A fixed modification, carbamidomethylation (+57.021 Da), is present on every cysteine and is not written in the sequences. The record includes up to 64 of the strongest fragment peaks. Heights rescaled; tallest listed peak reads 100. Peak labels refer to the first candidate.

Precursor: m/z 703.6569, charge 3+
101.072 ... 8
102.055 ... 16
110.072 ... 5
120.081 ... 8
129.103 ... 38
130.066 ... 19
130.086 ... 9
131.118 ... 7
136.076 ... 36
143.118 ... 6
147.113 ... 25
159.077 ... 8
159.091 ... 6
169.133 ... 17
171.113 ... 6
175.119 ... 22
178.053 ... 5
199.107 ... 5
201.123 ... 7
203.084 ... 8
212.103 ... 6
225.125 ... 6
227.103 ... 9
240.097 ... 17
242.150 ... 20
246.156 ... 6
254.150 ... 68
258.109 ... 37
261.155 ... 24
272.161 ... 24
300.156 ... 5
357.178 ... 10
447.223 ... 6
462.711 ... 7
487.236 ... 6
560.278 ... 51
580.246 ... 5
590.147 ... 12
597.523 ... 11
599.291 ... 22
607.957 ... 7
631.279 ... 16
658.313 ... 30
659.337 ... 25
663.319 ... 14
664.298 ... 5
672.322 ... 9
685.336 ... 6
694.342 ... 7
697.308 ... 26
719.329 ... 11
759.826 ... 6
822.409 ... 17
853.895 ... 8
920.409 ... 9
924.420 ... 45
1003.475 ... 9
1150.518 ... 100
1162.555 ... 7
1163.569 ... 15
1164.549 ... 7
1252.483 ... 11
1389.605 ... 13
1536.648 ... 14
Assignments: 1150.518 = y(11); 254.150 = b(3)-H2O; 924.420 = y(9); 129.103 = y(1)-H2O; 147.113 = y(1); 261.155 = y(3); 272.161 = b(3); 102.055 = immonium E; 631.279 = y(12)-H2O 2+; 1536.648 = y(14); 1389.605 = y(13)-H2O; 357.178 = int VEQ; 130.086 = y(1)-NH3; 101.072 = immonium Q; 159.077 = b(2); 853.895 = y(16) 2+; 462.711 = y(9) 2+; 447.223 = y(5); 759.826 = y(14)-H2O 2+; 300.156 = int AVE; 110.072 = immonium H
Best match: GTLMAVEQEPEPNHEADGGK (prob. 90%)
Mods: none; Formula: C87H137N25O34S; Error: +0.4 ppm; Bond coverage: 9 of 19; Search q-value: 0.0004; Protein: Uncharacterized protein (Tb05.45E22.740, Q57Z10); Protein positions: 51-70; Organism: Trypanosoma brucei; Residues whose order the peaks leave open: G1-T2, A5-V6, E7-E9, P10-E11, P12-E15, A16-D17

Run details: Taxon: Trypanosoma brucei. Sample details: material: cells; time: bloodstream form. The peptides result from digestion with trypsin. The peptides were measured on Q Exactive. Charge deconvolution was applied to those fragments whose charge was readable.